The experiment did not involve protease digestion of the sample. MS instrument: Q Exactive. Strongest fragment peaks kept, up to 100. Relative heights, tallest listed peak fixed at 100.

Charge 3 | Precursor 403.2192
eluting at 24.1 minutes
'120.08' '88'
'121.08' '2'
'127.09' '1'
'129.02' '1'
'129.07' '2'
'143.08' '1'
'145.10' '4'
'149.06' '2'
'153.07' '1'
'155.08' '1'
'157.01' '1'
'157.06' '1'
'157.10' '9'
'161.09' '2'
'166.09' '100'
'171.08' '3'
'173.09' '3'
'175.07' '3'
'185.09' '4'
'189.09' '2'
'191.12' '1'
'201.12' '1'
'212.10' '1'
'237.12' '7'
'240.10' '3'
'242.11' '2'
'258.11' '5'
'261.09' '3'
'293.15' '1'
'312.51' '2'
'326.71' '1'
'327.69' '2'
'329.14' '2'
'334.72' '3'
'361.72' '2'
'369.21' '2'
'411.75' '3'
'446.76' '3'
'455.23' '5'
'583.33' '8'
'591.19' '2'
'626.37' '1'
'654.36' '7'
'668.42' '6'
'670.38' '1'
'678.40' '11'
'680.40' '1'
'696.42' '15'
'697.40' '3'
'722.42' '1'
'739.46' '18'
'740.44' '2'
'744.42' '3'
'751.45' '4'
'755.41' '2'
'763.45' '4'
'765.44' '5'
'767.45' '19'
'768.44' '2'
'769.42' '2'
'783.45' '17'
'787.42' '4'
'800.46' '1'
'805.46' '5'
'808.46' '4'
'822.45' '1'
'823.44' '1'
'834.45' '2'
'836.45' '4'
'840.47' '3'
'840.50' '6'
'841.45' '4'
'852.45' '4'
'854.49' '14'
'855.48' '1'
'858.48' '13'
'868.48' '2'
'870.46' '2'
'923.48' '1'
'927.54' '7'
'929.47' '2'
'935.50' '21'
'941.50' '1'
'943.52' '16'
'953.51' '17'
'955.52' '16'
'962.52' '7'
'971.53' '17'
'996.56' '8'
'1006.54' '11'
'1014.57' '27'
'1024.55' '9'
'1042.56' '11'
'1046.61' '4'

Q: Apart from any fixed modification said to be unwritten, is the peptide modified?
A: No, there is none to report.

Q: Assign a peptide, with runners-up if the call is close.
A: SPNRKISSTAF
Conf.: 0.99

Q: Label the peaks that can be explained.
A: 157.10 = a2 | 166.09 = y1 | 185.09 = b2 | 237.12 = y2 | 446.76 = y8-NH3^2 | 455.23 = b4 | 583.33 = b5 | 668.42 = a6 | 678.40 = b6-H2O | 696.42 = b6 | 765.44 = b7-H2O | 783.45 = b7 | 852.45 = b8-H2O | 870.46 = b8 | 953.51 = b9-H2O | 971.53 = b9 | 1006.54 = y9-NH3 | 1014.57 = a10 | 1024.55 = b10-H2O | 1042.56 = b10

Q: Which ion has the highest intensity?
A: At m/z 166.09: y1, corresponding to the last residue (F), charge 1+.

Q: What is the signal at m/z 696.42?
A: The peak at m/z 696.42 is b6: the first 6 residues (SPNRKI), charge 1+.